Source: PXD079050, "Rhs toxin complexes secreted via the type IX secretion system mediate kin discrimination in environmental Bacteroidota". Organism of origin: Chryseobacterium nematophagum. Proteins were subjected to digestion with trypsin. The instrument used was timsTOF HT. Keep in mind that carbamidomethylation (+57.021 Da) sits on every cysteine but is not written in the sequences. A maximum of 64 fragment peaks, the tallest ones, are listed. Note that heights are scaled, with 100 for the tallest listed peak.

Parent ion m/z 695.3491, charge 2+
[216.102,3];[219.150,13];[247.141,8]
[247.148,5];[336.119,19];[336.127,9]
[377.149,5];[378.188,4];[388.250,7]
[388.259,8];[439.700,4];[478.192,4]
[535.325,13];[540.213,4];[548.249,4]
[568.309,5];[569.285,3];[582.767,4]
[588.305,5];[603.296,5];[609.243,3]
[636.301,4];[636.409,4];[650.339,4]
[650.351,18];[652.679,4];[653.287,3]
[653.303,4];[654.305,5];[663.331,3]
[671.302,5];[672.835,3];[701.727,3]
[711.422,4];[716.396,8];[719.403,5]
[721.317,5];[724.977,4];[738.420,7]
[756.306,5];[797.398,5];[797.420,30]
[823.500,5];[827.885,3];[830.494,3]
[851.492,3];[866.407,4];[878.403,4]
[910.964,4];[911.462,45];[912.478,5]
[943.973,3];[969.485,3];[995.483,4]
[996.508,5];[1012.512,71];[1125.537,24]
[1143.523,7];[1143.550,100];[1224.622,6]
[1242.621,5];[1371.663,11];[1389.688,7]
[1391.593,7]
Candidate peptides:
1. FVMTNFDFLGAK - near certain
Modifications: none
Precursor mass error: +2.7 ppm
Backbone bonds with an ion: 8 of 11
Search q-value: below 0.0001
Order not shown by the fragments: L9-K12
Peak labels: 1143.550: y10 | 1012.512: y9 | 911.462: y8 | 797.420: y7 | 1125.537: y10-H2O | 650.351: y6 | 535.325: y5 | 219.150: a2 | 388.259: y4 | 247.141: b2 | 1389.688: p | 377.149: internal-NFD | 1242.621: y11 | 478.192: internal-TNFD | 378.188: b3 | 995.483: y9-NH3